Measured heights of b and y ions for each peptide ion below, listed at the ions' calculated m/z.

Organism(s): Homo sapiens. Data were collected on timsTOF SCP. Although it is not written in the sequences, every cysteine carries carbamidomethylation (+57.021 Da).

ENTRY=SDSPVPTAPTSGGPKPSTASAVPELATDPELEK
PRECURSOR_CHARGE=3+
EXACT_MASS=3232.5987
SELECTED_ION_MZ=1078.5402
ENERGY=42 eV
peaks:
    276.1554 / 580 y2
    290.0983 / 594 b3
    387.1510 / 678 b4
    486.2195 / 999 b5
    615.3348 / 901 y5
    621.3167 / 726 y11++
    670.8508 / 601 y12++
    730.3618 / 566 y6
    755.3570 / 552 b8
    835.9278 / 719 y16++
    902.4465 / 426 y8
    911.9445 / 440 b20++
    947.4631 / 636 b21++
    996.9973 / 664 b22++
    1241.6260 / 356 y11
    1374.7006 / 433 y28++

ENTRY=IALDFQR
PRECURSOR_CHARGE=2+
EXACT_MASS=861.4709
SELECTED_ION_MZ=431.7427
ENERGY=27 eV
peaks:
    303.1775 / 319 y2
    450.2459 / 486 y3
    560.3079 / 194 b5
    565.2729 / 764 y4
    678.3569 / 972 y5
    749.3940 / 999 y6

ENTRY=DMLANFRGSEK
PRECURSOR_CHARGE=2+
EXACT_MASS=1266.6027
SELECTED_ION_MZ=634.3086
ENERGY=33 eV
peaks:
    247.0747 / 663 b2
    360.1588 / 270 b3
    837.4213 / 999 y7
    908.4584 / 303 y8
    1021.5425 / 761 y9

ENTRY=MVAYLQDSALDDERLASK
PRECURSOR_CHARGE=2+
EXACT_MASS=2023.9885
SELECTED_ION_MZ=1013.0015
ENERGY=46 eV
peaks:
    302.1533 / 685 b3
    465.2166 / 572 b4
    578.3007 / 999 b5
    703.4097 / 500 y6
    706.3593 / 919 b6
    818.4366 / 604 y7
    821.3862 / 443 b7
    933.4636 / 564 y8
    1204.6168 / 926 y11
    1207.5664 / 403 b11

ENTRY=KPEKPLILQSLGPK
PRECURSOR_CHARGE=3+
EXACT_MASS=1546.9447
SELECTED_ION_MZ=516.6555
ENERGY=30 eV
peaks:
    301.1870 / 246 y3
    347.2183 / 330 b6++
    355.1976 / 471 b3
    403.7604 / 999 b7++
    414.2711 / 638 y4
    428.2686 / 194 y8++
    460.3024 / 827 b8++
    483.2926 / 132 b4
    501.3031 / 955 y5
    533.3370 / 233 y10++
    580.3453 / 242 b5
    597.3845 / 467 y11++
    629.3617 / 726 y6
    652.9005 / 607 b12++
    693.4294 / 704 b6
    701.4268 / 216 b13++
    710.4321 / 471 y13++
    742.4457 / 779 y7
    806.5134 / 462 b7
    855.5298 / 321 y8
    968.6139 / 229 y9
    1047.6561 / 167 b9
    1065.6666 / 251 y10
    1193.7616 / 251 y11

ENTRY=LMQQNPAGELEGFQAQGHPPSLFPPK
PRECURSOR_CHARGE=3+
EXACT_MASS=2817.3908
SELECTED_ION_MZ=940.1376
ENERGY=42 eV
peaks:
    341.2183 / 628 y3
    615.2919 / 521 b5
    868.9414 / 999 y16++
    882.5084 / 566 y8
    1017.4785 / 734 b19++
    1018.5154 / 265 y19++

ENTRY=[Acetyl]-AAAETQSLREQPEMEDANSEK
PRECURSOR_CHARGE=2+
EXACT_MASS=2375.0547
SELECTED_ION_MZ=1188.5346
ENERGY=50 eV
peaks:
    486.2195 / 757 b5
    548.2675 / 326 y5
    663.2944 / 999 y6
    923.3775 / 704 y8
    970.4952 / 242 b9

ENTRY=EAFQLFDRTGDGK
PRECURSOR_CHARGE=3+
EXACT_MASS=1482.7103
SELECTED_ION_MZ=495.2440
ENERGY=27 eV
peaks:
    204.1343 / 86 y2
    317.1694 / 77 y6++
    319.1612 / 73 y3
    348.1554 / 54 b3
    374.6828 / 288 y7++
    376.1827 / 166 y4
    448.2170 / 735 y8++
    476.2140 / 32 b4
    477.2303 / 166 y5
    504.2509 / 32 b8++
    504.7591 / 999 y9++
    568.7884 / 469 y10++
    589.2980 / 36 b5
    633.3315 / 171 y6
    642.3226 / 567 y11++
    677.8411 / 152 y12++
    748.3584 / 132 y7
    895.4268 / 228 y8
    1008.5109 / 96 y9

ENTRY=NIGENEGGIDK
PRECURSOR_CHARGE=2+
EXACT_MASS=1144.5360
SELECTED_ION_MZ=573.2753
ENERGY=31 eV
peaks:
    375.2238 / 523 y3
    489.2668 / 719 y5
    618.3093 / 840 y6
    732.3522 / 999 y7
    861.3948 / 971 y8
    918.4163 / 318 y9